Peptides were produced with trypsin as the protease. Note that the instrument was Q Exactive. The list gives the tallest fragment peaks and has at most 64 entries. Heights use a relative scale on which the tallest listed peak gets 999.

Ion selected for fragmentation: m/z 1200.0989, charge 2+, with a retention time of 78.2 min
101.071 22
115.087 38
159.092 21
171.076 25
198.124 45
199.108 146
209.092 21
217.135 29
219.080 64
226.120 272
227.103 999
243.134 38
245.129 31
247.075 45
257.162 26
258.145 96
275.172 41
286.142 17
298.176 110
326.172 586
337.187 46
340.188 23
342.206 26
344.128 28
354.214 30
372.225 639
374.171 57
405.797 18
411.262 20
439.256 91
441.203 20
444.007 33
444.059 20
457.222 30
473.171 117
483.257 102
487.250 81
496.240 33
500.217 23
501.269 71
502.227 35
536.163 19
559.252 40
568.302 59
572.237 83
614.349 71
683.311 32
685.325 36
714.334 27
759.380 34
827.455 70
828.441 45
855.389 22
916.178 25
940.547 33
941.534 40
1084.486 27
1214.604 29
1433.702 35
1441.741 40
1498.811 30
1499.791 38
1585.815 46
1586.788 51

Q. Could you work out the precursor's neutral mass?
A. Multiplying (m/z − 1.00728) by 2 gives a neutral mass of 2398.183 Da.

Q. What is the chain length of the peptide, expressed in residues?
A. 21 residues.

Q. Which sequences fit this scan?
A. {"DMPEVLESGPFEQLNVLEPQK": 0.99}

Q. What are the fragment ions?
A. 101.071 -> imm(Q); 219.080 -> a2; 247.075 -> b2; 257.162 -> y2-18; 258.145 -> y2-17; 275.172 -> y2; 326.172 -> internal PEV; 340.188 -> internal LEP; 344.128 -> b3; 354.214 -> y3-18; 372.225 -> y3; 374.171 -> internal PFE; 439.256 -> internal PEVL; 473.171 -> b4; 483.257 -> y4-18; 501.269 -> y4; 502.227 -> internal PFEQ; 568.302 -> internal PEVLE; 572.237 -> b5; 614.349 -> y5; 685.325 -> b6; 827.455 -> y7; 940.547 -> y8; 1498.811 -> y13; 1585.815 -> y14

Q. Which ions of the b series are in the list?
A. b2, b3, b4, b5 and b6.

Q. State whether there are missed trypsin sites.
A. None present.

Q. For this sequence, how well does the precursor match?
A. Against the calculated m/z of 1200.0936, the error is +4.4 ppm.